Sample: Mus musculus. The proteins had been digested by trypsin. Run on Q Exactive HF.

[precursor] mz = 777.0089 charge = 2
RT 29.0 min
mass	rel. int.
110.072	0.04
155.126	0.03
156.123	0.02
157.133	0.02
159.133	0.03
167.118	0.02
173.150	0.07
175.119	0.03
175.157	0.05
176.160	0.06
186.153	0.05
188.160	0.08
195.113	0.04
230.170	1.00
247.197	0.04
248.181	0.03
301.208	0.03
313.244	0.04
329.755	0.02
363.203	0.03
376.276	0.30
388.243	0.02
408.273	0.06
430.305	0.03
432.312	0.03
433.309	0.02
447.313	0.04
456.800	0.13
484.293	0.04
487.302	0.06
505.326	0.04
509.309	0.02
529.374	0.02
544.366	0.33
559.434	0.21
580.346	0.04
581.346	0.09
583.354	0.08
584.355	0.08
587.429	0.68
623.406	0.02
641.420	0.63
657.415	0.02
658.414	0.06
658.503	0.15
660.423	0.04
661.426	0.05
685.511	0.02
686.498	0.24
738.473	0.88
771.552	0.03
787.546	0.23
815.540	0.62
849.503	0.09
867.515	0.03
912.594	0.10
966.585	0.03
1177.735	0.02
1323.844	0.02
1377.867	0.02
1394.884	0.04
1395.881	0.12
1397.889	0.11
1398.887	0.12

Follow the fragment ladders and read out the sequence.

With a charge of 2+, the precursor at m/z 777.0089 amounts to 1552.003 Da as a neutral molecule.

In the y series, reading runs from the C-terminus and begins at water plus a proton (19.018):
y1 376.276: +357.258 = K(+229.16)
y2 447.313: +71.037 = A
y3 544.366: +97.053 = P
y4 641.420: +97.054 = P
y5 738.473: +97.053 = P
y6 867.515: +129.042 = E
y7 966.585: +99.070 = V
From the last y ion up to MH+: 586.43 = K(+229.16) with the terminal +229.16

For the b series, read from the N-terminus and start from a proton (1.007):
b1 587.429: +586.422 = K(+229.16) with the terminal +229.16
b2 686.498: +99.069 = V
b3 815.540: +129.042 = E
b4 912.594: +97.054 = P
b? 1177.735: +265.141 = a gap, left open
Taking water and the last b ion from MH+ leaves 357.26 = K(+229.16)

The matched sequence, (tmt)-K(tmt)VEPPPAK(tmt), has a theoretical mass of 1551.996 Da.

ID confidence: firm
Labelled peaks:
167.118 internal PP-CO
195.113 internal PP
230.170 cleaved tag
363.203 internal PPPA
376.276 y1
447.313 y2
456.800 b4²⁺
505.326 b5²⁺
544.366 y3
559.434 a1
587.429 b1
623.406 y4-H2O
641.420 y4
658.503 a2
686.498 b2
738.473 y5
787.546 a3
815.540 b3
849.503 y6-H2O
867.515 y6
912.594 b4
966.585 y7
1177.735 b7